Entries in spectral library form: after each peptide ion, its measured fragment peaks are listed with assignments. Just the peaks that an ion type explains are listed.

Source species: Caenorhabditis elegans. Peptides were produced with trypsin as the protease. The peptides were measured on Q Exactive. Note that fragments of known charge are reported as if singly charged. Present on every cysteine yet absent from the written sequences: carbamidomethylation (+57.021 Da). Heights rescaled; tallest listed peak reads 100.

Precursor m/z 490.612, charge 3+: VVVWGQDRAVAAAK
147.113 / 35 = y1
159.092 / 19 = imm W
171.149 / 88 = a2
199.143 / 44 = b2
201.123 / 4 = y2-NH3
218.149 / 15 = y2
258.160 / 3 = int(VW-CO)
286.155 / 3 = int(VW)
360.224 / 4 = y4
627.832 / 9 = y12-NH3²⁺
685.879 / 14 = y13²⁺
986.535 / 57 = y10
1172.616 / 90 = y11
1271.682 / 100 = y12
Posterior probability: 99%

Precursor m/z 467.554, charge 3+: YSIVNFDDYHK
147.113 / 47 = y1
223.107 / 100 = a2
284.171 / 27 = y2
447.233 / 24 = y3
824.368 / 26 = y6
938.394 / 47 = y7
Posterior probability: 99%